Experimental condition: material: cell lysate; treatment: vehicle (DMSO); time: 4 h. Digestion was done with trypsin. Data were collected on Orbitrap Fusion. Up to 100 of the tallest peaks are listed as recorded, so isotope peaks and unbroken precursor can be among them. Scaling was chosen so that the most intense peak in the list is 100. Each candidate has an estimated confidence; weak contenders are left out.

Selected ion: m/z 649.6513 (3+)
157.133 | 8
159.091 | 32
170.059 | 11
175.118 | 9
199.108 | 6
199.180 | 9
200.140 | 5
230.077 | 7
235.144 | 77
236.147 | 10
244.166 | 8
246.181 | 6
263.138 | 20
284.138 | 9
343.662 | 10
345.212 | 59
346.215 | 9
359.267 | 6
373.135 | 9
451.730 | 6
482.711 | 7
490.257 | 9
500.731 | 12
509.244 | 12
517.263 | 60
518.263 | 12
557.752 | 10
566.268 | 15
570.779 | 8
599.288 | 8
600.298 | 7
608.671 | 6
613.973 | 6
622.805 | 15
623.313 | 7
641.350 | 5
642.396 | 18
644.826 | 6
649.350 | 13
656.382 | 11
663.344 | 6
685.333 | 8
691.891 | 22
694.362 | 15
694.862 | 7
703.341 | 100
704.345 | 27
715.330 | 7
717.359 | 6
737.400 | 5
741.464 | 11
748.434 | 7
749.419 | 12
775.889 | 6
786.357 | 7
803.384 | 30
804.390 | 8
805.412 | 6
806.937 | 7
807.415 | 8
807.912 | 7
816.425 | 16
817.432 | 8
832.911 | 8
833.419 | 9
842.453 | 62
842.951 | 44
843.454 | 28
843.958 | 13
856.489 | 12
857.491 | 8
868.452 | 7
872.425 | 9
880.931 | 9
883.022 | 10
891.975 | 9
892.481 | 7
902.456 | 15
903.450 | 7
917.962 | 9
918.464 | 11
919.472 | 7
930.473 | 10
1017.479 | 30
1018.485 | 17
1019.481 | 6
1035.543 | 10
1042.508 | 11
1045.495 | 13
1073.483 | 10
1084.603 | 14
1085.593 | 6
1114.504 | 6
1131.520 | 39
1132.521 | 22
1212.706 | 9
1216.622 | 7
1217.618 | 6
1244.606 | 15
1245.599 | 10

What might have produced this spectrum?
1. WFRPTDVDNLWGDPTK (almost certain)

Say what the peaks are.
345.212 = y(3); 517.263 = y(5); 703.341 = y(6); 816.425 = y(7); 930.473 = y(8); 1045.495 = y(9); 880.931 = y(15)++; 490.257 = b(3); 803.384 = b(6); 902.456 = b(7); 451.730 = b(7)++; 1017.479 = b(8); 509.244 = b(8)++; 1131.520 = b(9); 566.268 = b(9)++; 1244.606 = b(10); 622.805 = b(10)++; 685.333 = y(6)-H2O; 343.662 = y(6)-NH3++; 872.425 = y(15)-NH3++; 786.357 = b(6)-NH3; 500.731 = b(8)-NH3++; 1114.504 = b(9)-NH3; 557.752 = b(9)-NH3++; 199.108 = internal-PT; 230.077 = internal-DN; 159.091 = imm. W; 346.215 = y(3) isotope; 518.263 = y(5) isotope; 623.313 = b(10)++ isotope; 704.345 = y(6) isotope; 804.390 = b(6) isotope; 817.432 = y(7) isotope; 1018.485 = b(8) isotope; 1019.481 = b(8) 2nd isotope; 1132.521 = b(9) isotope; 1245.599 = b(10) isotope
Probably co-isolated: YVADADVKDIDVPWIVK (3+, m/z 649.35): 246.181 = y(2); 263.138 = b(2); 359.267 = y(3); 642.396 = y(5); 741.464 = y(6); 856.489 = y(7); 1084.603 = y(9); 1212.706 = y(10)